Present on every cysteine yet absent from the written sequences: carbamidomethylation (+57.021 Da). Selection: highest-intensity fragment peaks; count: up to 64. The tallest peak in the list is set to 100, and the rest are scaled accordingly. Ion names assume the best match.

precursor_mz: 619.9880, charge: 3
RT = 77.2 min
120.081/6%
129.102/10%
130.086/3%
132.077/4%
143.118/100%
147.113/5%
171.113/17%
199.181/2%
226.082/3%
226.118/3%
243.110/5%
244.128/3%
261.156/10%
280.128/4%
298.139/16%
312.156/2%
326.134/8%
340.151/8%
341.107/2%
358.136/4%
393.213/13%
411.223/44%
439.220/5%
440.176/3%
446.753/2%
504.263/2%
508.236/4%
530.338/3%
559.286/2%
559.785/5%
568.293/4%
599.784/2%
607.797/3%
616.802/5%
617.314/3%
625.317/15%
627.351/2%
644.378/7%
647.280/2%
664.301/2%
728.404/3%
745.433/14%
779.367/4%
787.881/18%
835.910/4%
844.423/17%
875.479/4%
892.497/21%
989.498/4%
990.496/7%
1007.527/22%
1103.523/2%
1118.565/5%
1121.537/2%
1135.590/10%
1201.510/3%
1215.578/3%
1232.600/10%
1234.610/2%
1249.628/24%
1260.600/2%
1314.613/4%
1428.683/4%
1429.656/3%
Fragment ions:
  147.113 y1
  261.156 y2
  530.338 y4
  644.378 y5
  745.433 y6
  892.497 y7
  446.753 y7++
  1007.527 y8
  504.263 y8++
  1135.590 y9
  568.293 y9++
  1249.628 y10
  625.317 y10++
  787.881 y13++
  844.423 y14++
  171.113 b2
  129.102 y1-H2O
  130.086 y1-NH3
  244.128 y2-NH3
  627.351 y5-NH3
  728.404 y6-NH3
  875.479 y7-NH3
  990.496 y8-NH3
  1118.565 y9-NH3
  559.286 y9-H2O++
  559.785 y9-NH3++
  1232.600 y10-NH3
  616.802 y10-NH3++
  779.367 y13-NH3++
  835.910 y14-NH3++
  143.118 a2
  243.110 int NQ
  326.134 int D[Dehydrated]EV
  340.151 int ID[Dehydrated]E
  358.136 int NQD
  439.220 int ID[Dehydrated]EV
  440.176 int D[Dehydrated]EVN
  120.081 imm(F)
Putative IDs:
#1 GLID[Dehydrated]EVNQDFTNRINK 55%
#2 GLIDE[Dehydrated]VNQDFTNRINK 30%
Protein: Fibrinogen alpha chain (FGA, P02671); Residues: 72-87; Protein's organism: Homo sapiens; Precursor neutral mass: 1856.942 Da

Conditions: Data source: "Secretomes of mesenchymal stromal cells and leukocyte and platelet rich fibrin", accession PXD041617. organism=Homo sapiens. Digestion protease: trypsin. Data were collected with HCD fragmentation on LTQ Orbitrap Elite.